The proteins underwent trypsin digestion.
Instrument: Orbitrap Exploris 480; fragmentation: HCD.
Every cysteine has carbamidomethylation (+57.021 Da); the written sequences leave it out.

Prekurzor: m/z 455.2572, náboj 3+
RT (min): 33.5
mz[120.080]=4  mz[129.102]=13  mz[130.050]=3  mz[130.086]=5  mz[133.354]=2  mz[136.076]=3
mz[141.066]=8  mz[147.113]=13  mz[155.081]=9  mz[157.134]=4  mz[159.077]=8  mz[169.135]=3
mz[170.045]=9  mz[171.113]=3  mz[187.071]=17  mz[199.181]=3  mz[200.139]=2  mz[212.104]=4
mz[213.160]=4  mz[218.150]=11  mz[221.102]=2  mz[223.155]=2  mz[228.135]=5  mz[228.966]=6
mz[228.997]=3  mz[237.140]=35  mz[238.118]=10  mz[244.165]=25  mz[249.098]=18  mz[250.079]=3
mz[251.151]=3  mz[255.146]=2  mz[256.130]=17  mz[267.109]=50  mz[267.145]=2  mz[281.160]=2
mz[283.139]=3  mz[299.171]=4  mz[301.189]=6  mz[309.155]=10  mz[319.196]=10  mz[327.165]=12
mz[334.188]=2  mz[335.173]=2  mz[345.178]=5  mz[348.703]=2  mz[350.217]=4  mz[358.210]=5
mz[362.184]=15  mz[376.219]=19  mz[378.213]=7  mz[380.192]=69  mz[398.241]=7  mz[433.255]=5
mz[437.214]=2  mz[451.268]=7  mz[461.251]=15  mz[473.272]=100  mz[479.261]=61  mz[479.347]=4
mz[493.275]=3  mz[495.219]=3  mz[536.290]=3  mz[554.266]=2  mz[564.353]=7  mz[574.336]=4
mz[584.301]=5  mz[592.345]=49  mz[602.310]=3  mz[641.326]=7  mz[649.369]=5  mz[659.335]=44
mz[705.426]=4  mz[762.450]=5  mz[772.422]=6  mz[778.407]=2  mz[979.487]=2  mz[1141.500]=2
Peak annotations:
y1-H2O+: 129.102
y1-NH3+: 130.086
internal-GT-H2O: 141.066
y1+: 147.113
internal-PG: 155.081
internal-GT: 159.077
internal-IG: 171.113
internal-GE: 187.071
y2-H2O+: 200.139
internal-IV: 213.160
y2+: 218.150
internal-HI-CO: 223.155
y5-H2O++: 228.135
y5++: 237.140
internal-PGT-H2O: 238.118
b2-H2O+: 249.098
internal-HI: 251.151
internal-PGT: 256.130
b2+: 267.109
y3-H2O+: 301.189
y3+: 319.196
internal-PGTA: 327.165
internal-HIV: 350.217
y4-H2O+: 358.210
b3-H2O+: 362.184
y4+: 376.219
b3+: 380.192
a4+: 451.268
b4-H2O+: 461.251
y5+: 473.272
b4+: 479.261
a5+: 564.353
b5-H2O+: 574.336
y6-H2O+: 584.301
b5+: 592.345
y6+: 602.310
y7-H2O+: 641.326
y7+: 659.335
b6+: 705.426
b7+: 762.450
y8+: 772.422
ID: EHIVLIGEPGTAK (0.55); alternatively EHVILIGEPGTAK (0.20)
These differ by one swap of neighbours.
Neutral mass: 1362.750 Da